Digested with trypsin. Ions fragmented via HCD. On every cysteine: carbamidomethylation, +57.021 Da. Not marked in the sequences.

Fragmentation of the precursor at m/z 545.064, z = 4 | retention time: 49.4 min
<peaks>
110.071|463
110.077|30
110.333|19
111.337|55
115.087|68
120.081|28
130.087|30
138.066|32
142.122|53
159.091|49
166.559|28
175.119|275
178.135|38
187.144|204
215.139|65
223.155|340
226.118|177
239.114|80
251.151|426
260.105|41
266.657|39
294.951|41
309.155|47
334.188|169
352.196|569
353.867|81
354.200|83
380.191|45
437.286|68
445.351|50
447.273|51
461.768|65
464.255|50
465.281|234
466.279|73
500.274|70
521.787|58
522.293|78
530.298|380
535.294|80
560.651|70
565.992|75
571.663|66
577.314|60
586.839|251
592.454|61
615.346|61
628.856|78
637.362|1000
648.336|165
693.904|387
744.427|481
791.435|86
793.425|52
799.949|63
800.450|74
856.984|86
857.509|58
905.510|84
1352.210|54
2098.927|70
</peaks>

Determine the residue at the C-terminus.
R = arginine.

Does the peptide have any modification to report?
None to report.

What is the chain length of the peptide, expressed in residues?
Its length is 18 residues.

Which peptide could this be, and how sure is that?
LTHLPQTLTIHLMRFSIR
Conf.: 99%

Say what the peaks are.
110.071 (imm. H); 120.081 (imm. F); 175.119 (y1); 187.144 (a2); 215.139 (b2); 223.155 (HL-CO internal); 226.118 (PQ internal); 239.114 (TH internal); 251.151 (HL internal); 334.188 (b3-H2O); 352.196 (b3); 353.867 (y8³⁺); 354.200 (y8³⁺ iso1); 437.286 (a4); 447.273 (b4-H2O); 461.768 (y7²⁺); 465.281 (b4); 521.787 (y8-NH3²⁺); 530.298 (y8²⁺); 571.663 (y14³⁺); 586.839 (y9²⁺); 637.362 (y10²⁺); 693.904 (y11²⁺); 744.427 (y12²⁺); 791.435 (b7); 799.949 (y13-NH3²⁺); 800.450 (y13-NH3²⁺ iso1); 856.984 (y14²⁺)

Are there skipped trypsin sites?
Cleavage did not occur after R14; the total is 1.

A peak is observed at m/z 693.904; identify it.
The ion at m/z 693.904 is y11²⁺, corresponding to the last 11 residues (LTIHLMRFSIR), charge 2+.

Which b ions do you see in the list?
b2, b3, b4 and b7.

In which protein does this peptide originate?
Ubl carboxyl-terminal hydrolase 18 (USP18, Q9UMW8), residues 245 to 262.